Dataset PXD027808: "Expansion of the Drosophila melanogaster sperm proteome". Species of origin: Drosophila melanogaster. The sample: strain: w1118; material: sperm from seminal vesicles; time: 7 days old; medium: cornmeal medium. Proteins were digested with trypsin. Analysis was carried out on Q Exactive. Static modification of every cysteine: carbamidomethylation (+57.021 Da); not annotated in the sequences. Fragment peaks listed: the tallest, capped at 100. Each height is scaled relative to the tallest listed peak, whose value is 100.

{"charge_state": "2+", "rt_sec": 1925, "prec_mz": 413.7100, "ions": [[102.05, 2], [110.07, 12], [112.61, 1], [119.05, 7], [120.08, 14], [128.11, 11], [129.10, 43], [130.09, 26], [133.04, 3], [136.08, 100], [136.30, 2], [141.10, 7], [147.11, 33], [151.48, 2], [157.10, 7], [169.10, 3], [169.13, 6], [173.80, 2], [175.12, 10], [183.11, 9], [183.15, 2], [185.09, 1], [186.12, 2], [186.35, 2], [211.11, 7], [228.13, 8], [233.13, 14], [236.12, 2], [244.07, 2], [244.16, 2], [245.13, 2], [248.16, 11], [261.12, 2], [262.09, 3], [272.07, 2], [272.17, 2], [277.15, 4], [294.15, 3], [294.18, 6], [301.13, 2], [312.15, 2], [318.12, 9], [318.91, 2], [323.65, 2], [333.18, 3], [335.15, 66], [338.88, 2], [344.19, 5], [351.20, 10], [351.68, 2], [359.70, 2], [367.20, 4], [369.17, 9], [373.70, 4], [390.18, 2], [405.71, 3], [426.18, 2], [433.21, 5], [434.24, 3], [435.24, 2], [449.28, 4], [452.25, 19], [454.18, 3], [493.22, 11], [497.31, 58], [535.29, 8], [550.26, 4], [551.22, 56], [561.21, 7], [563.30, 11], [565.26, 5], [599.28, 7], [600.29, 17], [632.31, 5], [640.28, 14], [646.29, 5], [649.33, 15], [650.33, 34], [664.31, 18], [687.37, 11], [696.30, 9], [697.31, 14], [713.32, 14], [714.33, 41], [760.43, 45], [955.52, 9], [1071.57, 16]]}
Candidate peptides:
  LNM[+15.9949]TGFK | 99%
PTMs: oxidation on M3; Monoisotopic mass: 825.4055 Da; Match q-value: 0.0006; Protein's organism: Drosophila melanogaster; Residues the ladder does not order: none
Fragment annotation:
mz,ion
129.10,y1-H2O
147.11,y1
130.09,y1-NH3
452.25,y4
649.33,y6-CH4SO
120.08,imm. F
713.32,y6
351.20,y3
696.30,y6-NH3
535.29,y5-CH4SO
228.13,b2
211.11,b2-NH3
599.28,y5
294.18,y2
277.15,y2-NH3
434.24,y4-H2O